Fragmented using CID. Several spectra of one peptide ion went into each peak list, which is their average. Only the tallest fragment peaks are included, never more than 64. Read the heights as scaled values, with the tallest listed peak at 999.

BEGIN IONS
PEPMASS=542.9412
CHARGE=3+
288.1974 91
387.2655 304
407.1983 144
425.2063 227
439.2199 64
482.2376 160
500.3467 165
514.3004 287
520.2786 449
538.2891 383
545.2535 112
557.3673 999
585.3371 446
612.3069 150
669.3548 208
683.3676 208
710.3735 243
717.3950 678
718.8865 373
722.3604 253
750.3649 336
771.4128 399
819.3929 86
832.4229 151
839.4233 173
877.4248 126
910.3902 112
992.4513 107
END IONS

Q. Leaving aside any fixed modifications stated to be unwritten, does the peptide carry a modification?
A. Yes, as follows: carbamidomethylation on C8 and carbamidomethylation on C9.

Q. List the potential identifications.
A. VTHSIPDC(cam)C(cam)GLVLR
P(correct): 99%

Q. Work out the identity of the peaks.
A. {"557.3673": "y5", "717.3950": "y6", "520.2786": "b5-H2O", "538.2891": "b5", "750.3649": "b7", "387.2655": "y3", "722.3604": "a7", "425.2063": "b4", "500.3467": "y4", "407.1983": "b4-H2O", "877.4248": "y7", "910.3902": "b8", "545.2535": "y9^2", "992.4513": "y8", "288.1974": "y2", "439.2199": "y7^2"}

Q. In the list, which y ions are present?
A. y2, y3, y4, y5, y6, y7, y8 and y9.

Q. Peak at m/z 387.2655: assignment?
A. m/z 387.2655 is y3: the last 3 residues (VLR), charge 1+.